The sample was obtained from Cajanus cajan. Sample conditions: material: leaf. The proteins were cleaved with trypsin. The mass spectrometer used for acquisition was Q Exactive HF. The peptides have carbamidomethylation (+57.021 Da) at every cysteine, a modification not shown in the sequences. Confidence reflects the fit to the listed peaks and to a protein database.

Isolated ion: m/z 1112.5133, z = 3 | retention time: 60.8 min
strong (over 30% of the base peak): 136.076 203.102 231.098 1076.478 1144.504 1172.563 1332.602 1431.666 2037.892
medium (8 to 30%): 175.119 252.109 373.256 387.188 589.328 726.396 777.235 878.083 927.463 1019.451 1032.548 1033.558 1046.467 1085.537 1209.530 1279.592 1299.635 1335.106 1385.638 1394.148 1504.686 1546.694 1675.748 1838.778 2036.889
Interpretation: TEVGYTQGLVHNPTYEDVCSGTSNHSEVVR
P(correct): 0.99
Calculated monoisotopic mass: 3334.5160 Da | Intensity explained: 73% | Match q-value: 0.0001 | Protein match: peptide-methionine (S)-S-oxide reductase (KK1_006026, A0A151U2A2) | Taxon: Cajanus cajan | Measured neutral mass: 3334.518 Da | Residues whose order the peaks leave open: T1-E2, V3-G4, Y5-V10, H11-N12, P13-T14, G21-T22, S23-N24, S26-E27
Assignments: 231.10 is b2 | 1332.60 is y12 | 1172.56 is y11 | 203.10 is a2 | 2037.89 is y18 13C | 136.08 is imm(Y) | 1431.67 is y13 | 1144.50 is y20^2 | 2036.89 is y18 | 589.33 is y5 | 175.12 is y1 | 1546.69 is y14 | 1085.54 is y10 | 252.11 is int HN | 927.46 is y8 | 1675.75 is y15 | 1299.64 is b12 | 726.40 is y6 | 373.26 is y3 | 1838.78 is y16 | 387.19 is b4